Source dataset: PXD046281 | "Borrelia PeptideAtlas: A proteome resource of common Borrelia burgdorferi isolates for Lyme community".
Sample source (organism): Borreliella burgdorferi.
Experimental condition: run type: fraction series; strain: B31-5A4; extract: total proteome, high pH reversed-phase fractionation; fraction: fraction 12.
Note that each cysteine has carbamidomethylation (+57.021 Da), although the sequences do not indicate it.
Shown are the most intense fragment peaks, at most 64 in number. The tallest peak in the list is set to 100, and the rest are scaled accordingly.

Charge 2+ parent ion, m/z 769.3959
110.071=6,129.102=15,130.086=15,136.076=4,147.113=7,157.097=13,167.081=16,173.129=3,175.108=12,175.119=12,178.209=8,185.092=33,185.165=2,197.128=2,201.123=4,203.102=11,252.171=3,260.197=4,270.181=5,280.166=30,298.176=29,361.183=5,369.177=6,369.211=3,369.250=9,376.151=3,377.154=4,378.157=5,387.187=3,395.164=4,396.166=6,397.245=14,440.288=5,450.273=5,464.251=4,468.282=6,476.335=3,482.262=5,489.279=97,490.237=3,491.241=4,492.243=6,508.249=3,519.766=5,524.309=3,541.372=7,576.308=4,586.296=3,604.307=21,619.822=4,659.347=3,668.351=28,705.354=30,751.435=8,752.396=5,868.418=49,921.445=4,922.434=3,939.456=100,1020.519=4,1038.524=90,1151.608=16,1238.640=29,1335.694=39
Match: TTPSIVAYTN[Deamidated]KGER 0.99
Calculated monoisotopic mass: 1536.7784 Da; Precursor mass error: -0.7 ppm; Share of listed intensity explained: 79%; Cleavages seen: 11 of 13; Precursor neutral mass: 1536.777 Da
Matched peaks:
imm Y	136.076
internal SI-CO	173.129
a2	175.108
y1	175.119
b2-H2O	185.092
internal SI	201.123
b2	203.102
internal PSI-H2O	280.166
internal PSI	298.176
y3	361.183
b4-H2O	369.177
b4	387.187
internal PSIV	397.245
internal PSIVA	468.282
b5-H2O	482.262
y4	489.279
internal YTN[Deamidated]K	508.249
y9++	519.766
y10++	576.308
y5-H2O	586.296
y5	604.307
y11++	619.822
y12-H2O++	659.347
y12++	668.351
y6	705.354
y7	868.418
y8-H2O	921.445
y8-NH3	922.434
y8	939.456
y9-H2O	1020.519
y9	1038.524
y10	1151.608
y11	1238.640
y12	1335.694